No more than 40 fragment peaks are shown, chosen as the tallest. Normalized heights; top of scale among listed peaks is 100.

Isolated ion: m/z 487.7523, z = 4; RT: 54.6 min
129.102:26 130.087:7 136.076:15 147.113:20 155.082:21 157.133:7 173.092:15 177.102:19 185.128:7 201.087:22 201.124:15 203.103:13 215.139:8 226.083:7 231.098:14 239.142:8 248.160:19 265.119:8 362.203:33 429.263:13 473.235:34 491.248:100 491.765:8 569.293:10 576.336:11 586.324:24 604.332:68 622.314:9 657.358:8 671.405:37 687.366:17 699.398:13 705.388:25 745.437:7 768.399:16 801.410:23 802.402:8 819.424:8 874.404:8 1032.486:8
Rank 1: KKEAEIAETENTLENTK
Confidence: 0.99
PTMs: none; Elemental formula: C81H138N22O33; Explained intensity: 74%; Backbone bonds with an ion: 10 of 16; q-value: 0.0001; From protein: Merozoite surface protein 1 (MSP1, Q8I0U8); Protein positions: 1116-1132; Protein's organism: Plasmodium falciparum
Peaks accounted for:
- 147.113: y1
- 248.160: y2
- 362.203: y3
- 491.248: y4
- 604.332: y5
- 705.388: y6
- 819.424: y7
- 129.102: b2++
- 586.324: b5
- 699.398: b6
- 622.314: b11++
- 130.087: y1-NH3
- 173.092: y3-NH3++
- 473.235: y4-H2O
- 687.366: y6-H2O
- 801.410: y7-H2O
- 802.402: y7-NH3
- 1032.486: y9-NH3
- 569.293: b5-NH3
- 491.765: b9-H2O++
- 157.133: internal-IA-CO
- 185.128: internal-IA
- 201.087: internal-EA
- 203.103: internal-ET-CO
- 215.139: internal-TL
- 231.098: internal-ET

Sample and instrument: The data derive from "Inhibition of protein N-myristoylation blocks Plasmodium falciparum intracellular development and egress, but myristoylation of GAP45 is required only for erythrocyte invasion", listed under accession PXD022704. Species: Plasmodium falciparum 3D7. Sample conditions: strain: 3D7; material: schizont-stage parasites (saponin-lysed infected erythrocytes); treatment: vehicle (DMSO); time: 11 hours labelling, 34 to 45 hours post-invasion; medium: RPMI 1640 with Albumax II; extract: YnMyr-labelled proteins, neutravidin enriched. The enzyme used for digestion was trypsin. The mass spectrometer used for acquisition was Q Exactive.